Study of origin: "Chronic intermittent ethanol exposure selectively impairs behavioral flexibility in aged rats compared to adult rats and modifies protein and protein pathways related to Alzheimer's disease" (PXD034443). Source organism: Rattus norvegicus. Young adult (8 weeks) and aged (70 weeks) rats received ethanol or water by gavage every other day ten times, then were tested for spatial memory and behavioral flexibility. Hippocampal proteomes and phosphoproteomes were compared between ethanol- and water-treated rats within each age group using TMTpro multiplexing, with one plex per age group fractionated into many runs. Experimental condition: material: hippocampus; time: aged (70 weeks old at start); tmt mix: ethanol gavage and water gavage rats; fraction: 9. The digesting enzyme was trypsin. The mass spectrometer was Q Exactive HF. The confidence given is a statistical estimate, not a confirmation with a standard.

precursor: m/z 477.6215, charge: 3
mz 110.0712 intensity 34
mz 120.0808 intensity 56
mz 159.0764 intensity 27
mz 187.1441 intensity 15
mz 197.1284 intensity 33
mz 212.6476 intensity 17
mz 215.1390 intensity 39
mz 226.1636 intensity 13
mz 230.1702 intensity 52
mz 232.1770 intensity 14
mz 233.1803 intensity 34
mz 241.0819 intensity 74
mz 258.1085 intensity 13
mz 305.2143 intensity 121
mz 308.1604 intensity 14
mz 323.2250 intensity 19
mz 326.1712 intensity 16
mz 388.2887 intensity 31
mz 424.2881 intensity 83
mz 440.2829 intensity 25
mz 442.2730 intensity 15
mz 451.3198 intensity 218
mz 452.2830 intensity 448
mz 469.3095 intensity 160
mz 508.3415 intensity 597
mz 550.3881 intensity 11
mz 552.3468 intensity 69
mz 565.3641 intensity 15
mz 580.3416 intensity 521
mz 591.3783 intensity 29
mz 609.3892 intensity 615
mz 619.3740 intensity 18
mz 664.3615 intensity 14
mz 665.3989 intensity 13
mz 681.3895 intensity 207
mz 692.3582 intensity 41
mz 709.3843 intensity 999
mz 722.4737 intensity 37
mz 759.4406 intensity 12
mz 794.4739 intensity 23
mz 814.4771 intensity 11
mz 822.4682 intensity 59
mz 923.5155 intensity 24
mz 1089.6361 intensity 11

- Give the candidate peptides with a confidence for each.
  (+304.21)-FQEITGK(+304.21) - 99%

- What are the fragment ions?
  immonium F at 120.0808; internal-TG at 159.0764; internal-IT-CO at 187.1441; internal-IT-H2O at 197.1284; internal-IT at 215.1390; y1 2+ at 226.1636; internal-QE at 258.1085; cleaved tag at 305.2143; a1 at 424.2881; y1 at 451.3198; b1 at 452.2830; y2 at 508.3415; a2 at 552.3468; b2 at 580.3416; y3-H2O at 591.3783; y3 at 609.3892; a3 at 681.3895; b3-NH3 at 692.3582; b3 at 709.3843; y4 at 722.4737; a4 at 794.4739; b4 at 822.4682; b5 at 923.5155

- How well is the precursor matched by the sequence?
  Calculated m/z 477.6215 implies an error of 0.0 ppm.

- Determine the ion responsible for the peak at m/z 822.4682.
  The peak at m/z 822.4682 comes from b4, that is, the first 4 residues (FQEI), charge 1+.

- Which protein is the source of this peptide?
  HBS1-like protein (Hbs1l, Q6AXM7), residues 413 to 419.